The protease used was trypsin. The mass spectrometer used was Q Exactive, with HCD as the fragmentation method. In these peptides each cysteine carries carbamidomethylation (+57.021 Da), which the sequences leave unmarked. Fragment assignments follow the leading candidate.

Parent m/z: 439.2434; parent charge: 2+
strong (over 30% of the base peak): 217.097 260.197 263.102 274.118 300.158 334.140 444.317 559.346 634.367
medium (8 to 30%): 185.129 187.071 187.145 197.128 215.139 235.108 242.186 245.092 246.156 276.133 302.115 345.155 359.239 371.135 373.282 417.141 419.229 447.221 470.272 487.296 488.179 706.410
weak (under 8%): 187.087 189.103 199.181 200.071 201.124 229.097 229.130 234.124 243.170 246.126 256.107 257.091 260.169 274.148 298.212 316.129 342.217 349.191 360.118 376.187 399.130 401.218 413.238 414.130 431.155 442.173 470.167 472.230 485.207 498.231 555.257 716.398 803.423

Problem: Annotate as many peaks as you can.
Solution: y_2 (260.20) | y_3 (373.28) | y_4 (444.32) | y_5 (559.35) | y_6 (706.41) | y_2-H2O (242.19) | y_2-NH3 (243.17) | y_7-NH3 (803.42) | b_3-NH3 (302.12) | b_4-NH3 (417.14) | b_5-NH3 (488.18) | int. AIL (298.21) | int. DAI (300.16) | int. FDA (334.14) | int. DAIL (413.24) | int. FDAI (447.22)

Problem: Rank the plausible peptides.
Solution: GNFDAILK, probability 0.99

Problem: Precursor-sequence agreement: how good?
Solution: The calculated m/z equals 439.2425; accordingly, the error equals +2.0 ppm.

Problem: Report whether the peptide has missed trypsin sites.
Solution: It has none.

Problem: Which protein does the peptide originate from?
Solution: Uncharacterized protein (LMXM_36_6760, E9AUB1), residues 61 to 68.

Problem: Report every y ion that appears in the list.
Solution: y2, y3, y4, y5 and y6.